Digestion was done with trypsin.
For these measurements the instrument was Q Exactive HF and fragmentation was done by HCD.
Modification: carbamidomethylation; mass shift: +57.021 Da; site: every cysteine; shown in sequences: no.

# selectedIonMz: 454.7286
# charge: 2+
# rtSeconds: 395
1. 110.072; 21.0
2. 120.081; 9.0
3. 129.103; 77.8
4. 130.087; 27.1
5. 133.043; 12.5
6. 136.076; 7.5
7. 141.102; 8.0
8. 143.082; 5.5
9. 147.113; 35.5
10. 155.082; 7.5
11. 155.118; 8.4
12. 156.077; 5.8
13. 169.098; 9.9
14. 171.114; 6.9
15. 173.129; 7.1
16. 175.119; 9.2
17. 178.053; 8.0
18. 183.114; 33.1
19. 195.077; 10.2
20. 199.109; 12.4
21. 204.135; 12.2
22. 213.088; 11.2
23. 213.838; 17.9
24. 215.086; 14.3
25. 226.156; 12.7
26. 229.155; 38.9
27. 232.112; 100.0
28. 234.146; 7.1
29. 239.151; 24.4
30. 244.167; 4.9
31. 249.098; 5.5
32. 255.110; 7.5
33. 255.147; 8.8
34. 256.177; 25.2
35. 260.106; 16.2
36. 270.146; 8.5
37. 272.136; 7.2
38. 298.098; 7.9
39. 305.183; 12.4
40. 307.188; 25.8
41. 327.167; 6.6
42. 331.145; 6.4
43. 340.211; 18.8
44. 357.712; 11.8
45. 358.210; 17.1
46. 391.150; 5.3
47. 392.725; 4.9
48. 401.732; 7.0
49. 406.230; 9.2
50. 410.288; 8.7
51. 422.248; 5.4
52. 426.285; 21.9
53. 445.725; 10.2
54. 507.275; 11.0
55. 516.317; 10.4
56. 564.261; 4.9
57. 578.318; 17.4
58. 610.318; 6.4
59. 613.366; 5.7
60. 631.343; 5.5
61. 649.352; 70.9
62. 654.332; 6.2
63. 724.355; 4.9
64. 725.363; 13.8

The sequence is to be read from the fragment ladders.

Precursor record: m/z 454.7286 | charge 2+ | neutral mass 907.443 Da.

The y series is read from the C-terminus and starts from water plus a proton (19.018):
y1 147.113: +128.095 = K
y2 204.135: +57.022 = G
y3 305.183: +101.048 = T
y4 406.230: +101.047 = T
y5 507.275: +101.045 = T
y6 578.318: +71.043 = A
y7 649.352: +71.034 = A
What is left from the last y ion to MH+: 259.10 = a gap that may be C(+57.02) + V, or M + Q (this step gives no order)

Take a proton (1.007) as the start and read the b series from the N-terminus:
b2 260.106: +259.099 = a gap that may be C(+57.02) + V, or M + Q (this step gives no order)
b3 331.145: +71.039 = A

What the steps support is {259.099}AATTTGK; they leave the rest open.

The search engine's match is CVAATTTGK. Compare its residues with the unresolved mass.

259.099 = C[Carbamidomethyl]V (calculated 259.099)
The peptide's calculated mass is 907.443 Da.

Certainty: high
Peaks accounted for:
  147.11 y1 +K
  204.14 y2 +G
  305.18 y3 +T
  406.23 y4 +T
  507.28 y5 +T
  578.32 y6 +A
  649.35 y7 +A
  260.11 b2 +CV
  331.15 b3 +A
  129.10 y1-H2O
  130.09 y1-NH3
  631.34 y7-H2O
  133.04 a1
  232.11 a2
  445.73 parent-H2O++